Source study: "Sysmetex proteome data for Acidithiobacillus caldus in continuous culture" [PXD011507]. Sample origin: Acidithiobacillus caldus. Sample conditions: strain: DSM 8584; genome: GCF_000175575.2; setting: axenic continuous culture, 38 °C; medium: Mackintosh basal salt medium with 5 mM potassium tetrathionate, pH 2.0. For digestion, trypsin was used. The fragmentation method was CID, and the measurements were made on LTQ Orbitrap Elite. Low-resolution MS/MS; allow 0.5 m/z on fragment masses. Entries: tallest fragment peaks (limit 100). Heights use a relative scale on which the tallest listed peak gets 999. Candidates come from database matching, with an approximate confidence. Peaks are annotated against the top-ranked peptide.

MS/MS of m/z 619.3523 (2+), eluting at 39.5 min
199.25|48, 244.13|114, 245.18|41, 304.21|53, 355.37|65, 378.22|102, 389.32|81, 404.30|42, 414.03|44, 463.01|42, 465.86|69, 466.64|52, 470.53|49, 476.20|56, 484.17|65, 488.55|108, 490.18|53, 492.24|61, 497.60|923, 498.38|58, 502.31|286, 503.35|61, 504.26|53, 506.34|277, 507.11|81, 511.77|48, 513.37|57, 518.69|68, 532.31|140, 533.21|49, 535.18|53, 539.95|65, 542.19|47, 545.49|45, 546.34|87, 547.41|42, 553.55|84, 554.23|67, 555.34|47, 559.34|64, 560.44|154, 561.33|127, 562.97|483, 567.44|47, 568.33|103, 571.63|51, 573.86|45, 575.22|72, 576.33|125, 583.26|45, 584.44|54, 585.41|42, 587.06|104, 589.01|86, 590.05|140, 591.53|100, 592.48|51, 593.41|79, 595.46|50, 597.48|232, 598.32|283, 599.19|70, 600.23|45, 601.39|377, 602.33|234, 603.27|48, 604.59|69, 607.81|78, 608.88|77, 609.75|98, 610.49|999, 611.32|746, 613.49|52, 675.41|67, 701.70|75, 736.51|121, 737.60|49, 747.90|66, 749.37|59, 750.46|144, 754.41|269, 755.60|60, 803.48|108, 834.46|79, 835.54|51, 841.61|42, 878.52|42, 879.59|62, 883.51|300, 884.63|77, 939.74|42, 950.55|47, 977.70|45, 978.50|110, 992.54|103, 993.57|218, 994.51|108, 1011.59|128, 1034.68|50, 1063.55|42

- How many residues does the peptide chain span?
  Residues: 10.

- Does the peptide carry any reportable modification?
  Nope.

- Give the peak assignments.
  y3 at 389.32, y4 at 502.31, y6 at 754.41, y7 at 883.51, y8 at 1011.59, y8^2+ at 506.34, y9^2+ at 562.97, b3 at 355.37, b8 at 950.55, b9 at 1063.55, y8-H2O at 993.57, a2 at 199.25, b6 or y6-H2O at 736.51, precursor-H2O^2+ at 610.49, y4 iso1 at 503.35, y6 iso1 at 755.60, y7 iso1 at 884.63, y8-H2O iso1 at 994.51

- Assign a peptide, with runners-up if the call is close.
  ILQEHDLTLR
Match probability: 0.99

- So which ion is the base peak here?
  For m/z 610.49, the assignment is precursor-H2O^2+: the whole peptide after loss of water.

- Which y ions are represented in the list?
  y3, y4, y6, y7, y8 and y9.